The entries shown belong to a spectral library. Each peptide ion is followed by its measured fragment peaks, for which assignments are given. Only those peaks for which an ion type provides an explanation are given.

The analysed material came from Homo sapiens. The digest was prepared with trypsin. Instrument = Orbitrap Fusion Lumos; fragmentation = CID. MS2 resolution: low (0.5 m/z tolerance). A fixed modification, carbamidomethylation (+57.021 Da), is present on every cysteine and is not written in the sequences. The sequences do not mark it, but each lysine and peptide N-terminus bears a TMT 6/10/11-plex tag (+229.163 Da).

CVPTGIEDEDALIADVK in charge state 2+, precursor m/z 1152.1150
BEGIN PEAKS
362.2	15 "a(1)"
376.4	23 "y(1)"
390.3	43 "b(1)"
391.2	9 "b(1) M+1"
461.3	26 "a(2)"
475.4	100 "y(2)"
476.3	25 "y(2) M+1"
489.3	71 "b(2)"
490.4	15 "b(2) M+1"
590.4	21 "y(3)"
661.5	39 "y(4)"
662.5	17 "y(4) M+1"
687.5	13 "b(4)"
744.5	16 "b(5)"
774.5	23 "y(5)"
775.5	13 "y(5) M+1"
829.5	11 "a(6)"
857.5	26 "b(6)"
887.7	17 "y(6)"
888.7	12 "y(6) M+1"
958.7	80 "y(7)"
986.6	21 "b(7)"
1101.6	65 "b(8)"
1102.6	52 "b(8) M+1"
1184.9	11 "y(9)-H2O"
1202.7	36 "y(9)"
1230.7	9 "b(9)"
1317.8	24 "y(10)"
1345.6	69 "b(10)"
1416.7	15 "b(11)"
1429.8	8 "y(11)-NH3"
1446.9	17 "y(11)"
1529.8	25 "b(12)"
1616.8	13 "y(13)"
1642.9	20 "b(13)"
1713.9	9 "b(14)"
1798.0	20 "y(15)-NH3"
1815.0	58 "y(15)"
1828.9	35 "b(15)"
END PEAKS
Chance of being right: 99%